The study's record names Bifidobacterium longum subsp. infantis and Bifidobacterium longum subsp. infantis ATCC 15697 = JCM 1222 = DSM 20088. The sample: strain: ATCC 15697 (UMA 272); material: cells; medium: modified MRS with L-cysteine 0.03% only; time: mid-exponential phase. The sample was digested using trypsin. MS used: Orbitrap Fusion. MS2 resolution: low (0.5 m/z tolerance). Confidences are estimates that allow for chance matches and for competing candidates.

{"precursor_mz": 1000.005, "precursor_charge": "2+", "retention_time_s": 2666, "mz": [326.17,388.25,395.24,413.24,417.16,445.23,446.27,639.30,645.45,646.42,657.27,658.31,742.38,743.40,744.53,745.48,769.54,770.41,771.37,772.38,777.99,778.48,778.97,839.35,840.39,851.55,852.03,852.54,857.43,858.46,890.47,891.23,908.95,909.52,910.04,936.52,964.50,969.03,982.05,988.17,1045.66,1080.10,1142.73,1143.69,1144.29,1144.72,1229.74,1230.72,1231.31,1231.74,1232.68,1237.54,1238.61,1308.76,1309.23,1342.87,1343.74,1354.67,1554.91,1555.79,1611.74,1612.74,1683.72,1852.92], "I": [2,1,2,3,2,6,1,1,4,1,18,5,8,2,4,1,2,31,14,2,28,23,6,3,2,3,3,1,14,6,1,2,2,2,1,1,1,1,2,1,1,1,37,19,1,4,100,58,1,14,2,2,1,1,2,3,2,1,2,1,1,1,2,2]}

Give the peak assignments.
645.45 = y7 | 744.53 = y8 +V | 1142.73 = y12 | 1229.74 = y13 +S | 1342.87 = y14 +I | 777.99 = y16^2 +PD | 851.55 = y17^2 +F | 908.95 = y18^2 +D | 445.23 = b4 | 657.27 = b6 +PD | 770.41 = b7 +I | 857.43 = b8 +S | 1354.67 = b13 | 1852.92 = b19 | 839.35 = b8-18 | 936.52 = b9-18 | 1237.54 = b12-18 | 417.16 = a4 | 742.38 = a7 | 446.27 = b4 M+1 | 646.42 = y7 M+1 | 658.31 = b6 M+1 | 745.48 = y8 M+1 | 771.37 = b7 M+1 | 858.46 = b8 M+1 | 1143.69 = y12 M+1 | 1230.72 = y13 M+1 | 1343.74 = y14 M+1

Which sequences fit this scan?
- [Gln->pyro-Glu]-QADFPDISPSTIVDAAAGLK (prob. 99%)